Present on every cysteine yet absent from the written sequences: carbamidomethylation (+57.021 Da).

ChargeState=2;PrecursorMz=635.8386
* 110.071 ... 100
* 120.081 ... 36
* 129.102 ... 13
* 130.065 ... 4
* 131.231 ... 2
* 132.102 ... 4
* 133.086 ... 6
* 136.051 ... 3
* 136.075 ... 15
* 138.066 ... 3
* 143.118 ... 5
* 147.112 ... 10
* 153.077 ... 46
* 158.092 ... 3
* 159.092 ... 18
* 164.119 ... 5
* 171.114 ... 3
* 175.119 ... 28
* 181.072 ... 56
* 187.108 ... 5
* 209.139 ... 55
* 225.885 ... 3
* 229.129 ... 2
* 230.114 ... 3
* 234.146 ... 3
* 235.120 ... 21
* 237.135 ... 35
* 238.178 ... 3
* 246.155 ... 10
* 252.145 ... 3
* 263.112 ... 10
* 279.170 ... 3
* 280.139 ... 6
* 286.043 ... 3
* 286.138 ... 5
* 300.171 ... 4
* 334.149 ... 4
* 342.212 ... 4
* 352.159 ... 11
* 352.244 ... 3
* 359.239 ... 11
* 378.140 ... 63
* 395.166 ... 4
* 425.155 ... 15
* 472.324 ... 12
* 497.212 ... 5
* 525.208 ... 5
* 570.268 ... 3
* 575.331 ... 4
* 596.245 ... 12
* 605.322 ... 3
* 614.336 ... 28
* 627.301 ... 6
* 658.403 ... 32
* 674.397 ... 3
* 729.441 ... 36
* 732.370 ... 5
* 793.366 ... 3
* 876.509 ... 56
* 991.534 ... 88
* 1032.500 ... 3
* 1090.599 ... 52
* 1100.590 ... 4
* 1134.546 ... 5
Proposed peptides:
1) (carb)-HVDFAWILAR | confident, 99%
Chemical formula: C60H87N17O14 | Theoretical neutral mass: 1269.6618 Da | Share of listed intensity explained: 60% | Bonds covered: 9 of 9 | Taxon: Homo sapiens | Order taken from the database: none
Matched peaks: 175.12 y1 | 246.16 y2 | 359.24 y3 | 472.32 y4 | 658.40 y5 | 729.44 y6 | 876.51 y7 | 991.53 y8 | 1090.60 y9 | 181.07 b1 | 280.14 b2 | 395.17 b3 | 158.09 y1-NH3 | 229.13 y2-NH3 | 342.21 y3-NH3 | 153.08 a1 | 252.15 a2 | 300.17 int(WI) | 110.07 immonium H | 120.08 immonium F | 159.09 immonium W

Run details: The origin of the sample is Homo sapiens. Fragmentation technique: HCD.